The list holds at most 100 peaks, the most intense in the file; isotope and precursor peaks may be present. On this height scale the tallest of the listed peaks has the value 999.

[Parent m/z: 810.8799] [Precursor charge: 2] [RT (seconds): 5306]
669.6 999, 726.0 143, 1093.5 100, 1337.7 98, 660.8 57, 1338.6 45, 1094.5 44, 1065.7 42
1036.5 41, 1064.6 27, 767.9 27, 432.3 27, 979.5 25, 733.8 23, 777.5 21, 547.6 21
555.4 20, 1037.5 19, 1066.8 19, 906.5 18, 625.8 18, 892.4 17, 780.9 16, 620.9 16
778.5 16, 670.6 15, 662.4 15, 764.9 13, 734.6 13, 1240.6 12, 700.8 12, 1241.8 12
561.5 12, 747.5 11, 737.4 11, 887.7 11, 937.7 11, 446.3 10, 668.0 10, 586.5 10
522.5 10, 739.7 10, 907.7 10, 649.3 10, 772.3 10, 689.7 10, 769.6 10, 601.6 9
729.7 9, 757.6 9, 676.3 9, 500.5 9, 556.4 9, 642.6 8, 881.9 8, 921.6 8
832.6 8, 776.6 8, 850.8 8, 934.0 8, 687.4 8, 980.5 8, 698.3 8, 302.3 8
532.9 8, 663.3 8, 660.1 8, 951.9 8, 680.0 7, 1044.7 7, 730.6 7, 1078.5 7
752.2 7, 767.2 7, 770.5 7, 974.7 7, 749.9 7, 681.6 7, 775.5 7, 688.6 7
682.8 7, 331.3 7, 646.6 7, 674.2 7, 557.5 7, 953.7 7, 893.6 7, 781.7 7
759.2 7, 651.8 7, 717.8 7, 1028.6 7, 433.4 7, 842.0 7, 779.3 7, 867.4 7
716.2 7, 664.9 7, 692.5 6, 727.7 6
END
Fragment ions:
669.6,y13++
726.0,y14++
1093.5,y11
1337.7,y13
1338.6,y13 M+1
1094.5,y11 M+1
1036.5,y10
432.3,y4
979.5,y9
777.5,y7
1037.5,y10 M+1
980.5,y9 M+1
433.4,y4 M+1
Matches:
#1 GLLPFGGSDDDDTGVR: 99%
Calculated mass: 1619.7427 Da | Mass error: +1.6 ppm | Matched intensity: 62% | Backbone bonds with an ion: 7 of 15 | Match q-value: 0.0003 | Protein match: Uncharacterized protein (LOC123040869, A0A3B6C1J8)

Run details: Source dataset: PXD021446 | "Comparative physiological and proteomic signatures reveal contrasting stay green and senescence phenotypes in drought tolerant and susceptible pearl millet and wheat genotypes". Organisms in this study: Triticum aestivum and [Pennisetum] glaucum subsp. monodii. Sample details: extract: total protein, SDS-PAGE pre-fractionated, in-gel tryptic digest. Peptides were produced with trypsin as the protease. The spectra come from LTQ Orbitrap Elite, and fragmentation was by CID. Expect fragment mass errors of up to 0.5 m/z.